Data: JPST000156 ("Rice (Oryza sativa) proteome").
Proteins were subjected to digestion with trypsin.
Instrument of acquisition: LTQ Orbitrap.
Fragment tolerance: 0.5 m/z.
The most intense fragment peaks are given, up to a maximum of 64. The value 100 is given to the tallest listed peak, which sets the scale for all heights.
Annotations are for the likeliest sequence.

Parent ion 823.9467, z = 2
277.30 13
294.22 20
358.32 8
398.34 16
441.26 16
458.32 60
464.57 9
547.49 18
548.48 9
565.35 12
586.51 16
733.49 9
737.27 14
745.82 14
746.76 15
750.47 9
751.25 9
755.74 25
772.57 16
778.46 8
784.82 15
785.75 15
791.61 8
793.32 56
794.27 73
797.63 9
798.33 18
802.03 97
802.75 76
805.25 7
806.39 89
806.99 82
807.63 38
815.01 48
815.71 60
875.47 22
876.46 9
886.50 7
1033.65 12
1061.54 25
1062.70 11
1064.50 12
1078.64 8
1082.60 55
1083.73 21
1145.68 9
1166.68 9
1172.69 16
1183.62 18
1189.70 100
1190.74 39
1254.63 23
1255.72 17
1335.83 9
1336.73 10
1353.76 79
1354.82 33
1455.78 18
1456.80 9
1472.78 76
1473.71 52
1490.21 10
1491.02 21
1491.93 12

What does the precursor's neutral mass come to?
1645.879 Da, obtained as 2 × (m/z − 1.00728).

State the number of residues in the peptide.
14 residues long.

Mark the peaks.
458.32 y(4) | 772.57 y(6) +WK | 886.50 y(7) +N | 1082.60 y(9) +PV | 1183.62 y(10) +T | 1254.63 y(11) +A | 1353.76 y(12) +V | 755.74 y(13)^2+ +R | 294.22 b(2) +HR | 565.35 b(5) +VAT | 875.47 b(8) +PVN | 1061.54 b(9) +W | 1189.70 b(10) +K | 1472.78 b(13) +PGE | 441.26 y(4)-NH3 | 1336.73 y(12)-NH3 | 277.30 b(2)-NH3 | 1172.69 b(10)-NH3 | 1455.78 b(13)-NH3 | 733.49 a(7) | 586.51 y(5) or b(10)-H2O^2+ | 815.01 precursor-H2O^2+ | 876.46 b(8) M+1 | 1062.70 b(9) M+1 | 1083.73 y(9) M+1 | 1190.74 b(10) M+1 | 1255.72 y(11) M+1 | 1354.82 y(12) M+1 | 1456.80 b(13)-NH3 M+1 | 1473.71 b(13) M+1

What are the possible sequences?
HRVATPVNWKPGER
Conf.: almost certain, 99%
Other candidates: none